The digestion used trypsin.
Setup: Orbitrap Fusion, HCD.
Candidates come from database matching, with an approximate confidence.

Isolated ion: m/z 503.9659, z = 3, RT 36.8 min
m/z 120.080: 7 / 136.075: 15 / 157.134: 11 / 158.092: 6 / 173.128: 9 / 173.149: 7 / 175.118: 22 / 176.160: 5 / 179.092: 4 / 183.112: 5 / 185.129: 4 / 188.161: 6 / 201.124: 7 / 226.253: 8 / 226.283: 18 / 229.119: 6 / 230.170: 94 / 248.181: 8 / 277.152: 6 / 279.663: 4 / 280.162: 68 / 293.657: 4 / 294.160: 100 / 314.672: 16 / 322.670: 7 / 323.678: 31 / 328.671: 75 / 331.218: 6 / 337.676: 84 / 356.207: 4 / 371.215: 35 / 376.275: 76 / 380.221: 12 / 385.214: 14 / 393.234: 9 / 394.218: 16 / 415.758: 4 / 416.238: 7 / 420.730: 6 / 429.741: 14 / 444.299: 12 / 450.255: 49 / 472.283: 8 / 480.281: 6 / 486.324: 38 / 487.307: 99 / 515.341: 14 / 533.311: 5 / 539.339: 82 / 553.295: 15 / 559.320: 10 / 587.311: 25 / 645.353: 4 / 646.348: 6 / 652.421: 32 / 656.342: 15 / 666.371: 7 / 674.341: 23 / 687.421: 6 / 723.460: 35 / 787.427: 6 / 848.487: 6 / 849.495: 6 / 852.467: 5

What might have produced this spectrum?
  (tmt)-YGHSLALYK(tmt), probability 99%

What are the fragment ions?
136.075 immonium Y
157.134 internal LA-CO
173.128 internal SL-CO
183.112 internal SL-H2O
185.129 internal LA
201.124 internal SL
230.170 whole tag
277.152 internal LY
294.160 b3 2+
328.671 b4-H2O 2+
337.676 b4 2+
376.275 y1
385.214 b5-H2O 2+
393.234 b1
394.218 b5 2+
420.730 b6-H2O 2+
429.741 b6 2+
450.255 b2
539.339 y2
559.320 a3
587.311 b3
646.348 a4
652.421 y3
674.341 b4
723.460 y4
787.427 b5

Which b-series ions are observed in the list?
b1, b2, b3, b4, b5 and b6.